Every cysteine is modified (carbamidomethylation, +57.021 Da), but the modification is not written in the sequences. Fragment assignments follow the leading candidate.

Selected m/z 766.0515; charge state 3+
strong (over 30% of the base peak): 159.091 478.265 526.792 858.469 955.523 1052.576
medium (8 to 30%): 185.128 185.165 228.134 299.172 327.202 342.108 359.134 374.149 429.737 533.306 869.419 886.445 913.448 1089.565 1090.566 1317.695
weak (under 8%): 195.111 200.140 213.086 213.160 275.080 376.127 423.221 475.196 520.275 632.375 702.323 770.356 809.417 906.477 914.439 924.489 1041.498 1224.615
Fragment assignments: y4+ = 533.306; y5+ +V = 632.375; y7+ +PE = 858.469; y7++ = 429.737; y8+ +P = 955.523; y8++ = 478.265; y9+ +P = 1052.576; y9++ = 526.792; y11+ +GD = 1224.615; b2+ +AL = 185.128; b3+ +N = 299.172; b8+ = 886.445; b7-NH3+ = 770.356; b8-NH3+ = 869.419; PP internal = 195.111; LN-CO internal = 200.140; DP internal = 213.086; LN internal = 228.134; CN internal = 275.080; WGD internal = 359.134; CNV internal = 374.149; TCN internal = 376.127; PPEV internal = 423.221; TCNV internal = 475.196; PPPEV internal = 520.275; imm. W = 159.091
Peptide call: ALNLTCNVWGDPPPEVSWLK
Reliability: very likely, 90%
Chemical formula: C105H158N26O30S
Theoretical neutral mass: 2295.1358 Da
Mass error: -1.4 ppm
Cleavages seen: 9 of 19
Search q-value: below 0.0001
Source protein: Myomesin-1 (Myom1, Q62234)
Precursor neutral mass: 2295.133 Da
Residues the ladder does not order: A1-L2, L4-V8, G10-D11, P14-E15, S17-K20

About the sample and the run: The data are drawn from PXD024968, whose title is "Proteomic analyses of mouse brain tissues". Derived from Mus musculus. Protease used: trypsin. For these measurements the instrument was Q Exactive HF and fragmentation was done by HCD.